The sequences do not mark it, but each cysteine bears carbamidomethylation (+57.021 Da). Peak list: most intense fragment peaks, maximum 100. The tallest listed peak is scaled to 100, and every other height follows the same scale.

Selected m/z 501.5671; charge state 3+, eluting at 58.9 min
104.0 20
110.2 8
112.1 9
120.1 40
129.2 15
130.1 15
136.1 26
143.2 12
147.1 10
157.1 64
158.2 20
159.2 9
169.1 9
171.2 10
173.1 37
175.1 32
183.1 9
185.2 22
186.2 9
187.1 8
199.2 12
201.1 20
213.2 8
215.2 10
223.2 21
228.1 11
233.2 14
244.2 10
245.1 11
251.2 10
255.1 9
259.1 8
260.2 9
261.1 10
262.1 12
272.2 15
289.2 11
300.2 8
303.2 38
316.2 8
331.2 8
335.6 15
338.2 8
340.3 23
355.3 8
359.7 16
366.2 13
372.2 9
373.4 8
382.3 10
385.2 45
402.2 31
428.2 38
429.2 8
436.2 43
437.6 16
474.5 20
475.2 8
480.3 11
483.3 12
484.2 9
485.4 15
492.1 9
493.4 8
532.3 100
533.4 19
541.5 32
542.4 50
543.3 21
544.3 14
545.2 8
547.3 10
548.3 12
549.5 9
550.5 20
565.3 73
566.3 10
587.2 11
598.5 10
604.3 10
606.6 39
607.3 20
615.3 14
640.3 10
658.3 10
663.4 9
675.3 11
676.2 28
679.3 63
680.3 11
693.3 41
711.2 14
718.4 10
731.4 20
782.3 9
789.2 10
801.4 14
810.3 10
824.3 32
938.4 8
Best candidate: RLDFM[Oxidation]MQEFNR (secure, 98%)
Theoretical neutral mass: 1501.6806 Da
Interpreted peaks: 175.1 -> y1, 289.2 -> y2, 436.2 -> y3, 565.3 -> y4, 693.3 -> y5, 824.3 -> y6, 385.2 -> b3, 532.3 -> b4, 679.3 -> b5, 340.3 -> b5++, 810.3 -> b6, 938.4 -> b7, 157.1 -> y1-H2O, 547.3 -> y4-H2O, 548.3 -> y4-NH3, 338.2 -> y5-H2O++, 331.2 -> b5-H2O++, 104.0 -> immonium M, 120.1 -> immonium F, 533.4 -> b4 M+1, 566.3 -> y4 M+1, 680.3 -> b5 M+1

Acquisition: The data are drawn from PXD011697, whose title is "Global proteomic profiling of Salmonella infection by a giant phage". In terms of species, the sample is from Salmonella phage SPN3US. Recorded for this sample: material: cells; medium: M9CA medium with glucose. Digestion of the proteins employed trypsin. Instrument | Orbitrap Fusion Lumos. Expect fragment mass errors of up to 0.5 m/z.